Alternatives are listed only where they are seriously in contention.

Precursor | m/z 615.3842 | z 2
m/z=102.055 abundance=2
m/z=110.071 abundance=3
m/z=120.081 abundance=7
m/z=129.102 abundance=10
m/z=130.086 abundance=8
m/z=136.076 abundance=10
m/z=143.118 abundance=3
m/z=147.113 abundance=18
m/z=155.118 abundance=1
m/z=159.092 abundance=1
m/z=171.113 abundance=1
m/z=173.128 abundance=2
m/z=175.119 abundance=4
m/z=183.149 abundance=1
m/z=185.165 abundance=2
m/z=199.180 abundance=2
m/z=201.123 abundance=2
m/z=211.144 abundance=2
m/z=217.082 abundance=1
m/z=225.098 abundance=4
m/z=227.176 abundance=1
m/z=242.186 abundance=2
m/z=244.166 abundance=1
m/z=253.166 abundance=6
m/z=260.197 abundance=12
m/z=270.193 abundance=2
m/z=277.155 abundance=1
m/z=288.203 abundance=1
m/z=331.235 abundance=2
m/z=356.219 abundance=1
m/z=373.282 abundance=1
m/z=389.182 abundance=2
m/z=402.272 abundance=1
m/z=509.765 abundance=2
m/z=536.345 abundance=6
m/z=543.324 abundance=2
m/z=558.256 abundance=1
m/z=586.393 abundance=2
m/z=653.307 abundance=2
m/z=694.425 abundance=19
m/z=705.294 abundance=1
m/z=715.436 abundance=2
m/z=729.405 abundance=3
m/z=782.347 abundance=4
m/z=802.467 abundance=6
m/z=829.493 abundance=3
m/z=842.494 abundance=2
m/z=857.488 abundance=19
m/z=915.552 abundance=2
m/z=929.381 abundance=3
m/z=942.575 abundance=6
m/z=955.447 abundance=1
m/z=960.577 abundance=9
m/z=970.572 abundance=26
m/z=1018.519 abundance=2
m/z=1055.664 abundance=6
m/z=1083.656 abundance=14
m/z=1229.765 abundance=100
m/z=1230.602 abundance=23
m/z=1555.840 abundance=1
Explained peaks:
- 147.113: y1
- 260.197: y2
- 373.282: y3
- 536.345: y4
- 960.577: y8
- 270.193: b2
- 694.425: b6
- 857.488: b7
- 970.572: b8
- 1083.656: b9
- 129.102: y1-H2O
- 130.086: y1-NH3
- 242.186: y2-H2O
- 253.166: b2-NH3
- 829.493: a7
- 942.575: a8
- 1055.664: a9
- 1229.765: precursor
- 183.149: int PL-CO
- 199.180: int LL-CO
- 211.144: int PL
- 227.176: int LL
- 277.155: int YL
- 136.076: Imm-Y
What it could be:
1. LRPLVDYLLK, probability 98%
Molecular formula: C59H100N14O14
Error: -0.4 ppm
Share of listed intensity explained: 74%
Order not fixed by the main ion series: L1-R2, P3-D6

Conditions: This sample is of Nicotiana benthamiana origin. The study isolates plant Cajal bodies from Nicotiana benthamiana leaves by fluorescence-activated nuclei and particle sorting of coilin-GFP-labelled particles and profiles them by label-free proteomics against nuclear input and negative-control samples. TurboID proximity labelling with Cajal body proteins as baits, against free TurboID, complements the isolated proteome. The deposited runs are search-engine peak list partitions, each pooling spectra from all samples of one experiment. Proteins were cut into peptides with trypsin. Fragment peaks have been charge-reduced to 1+ wherever their charge could be determined.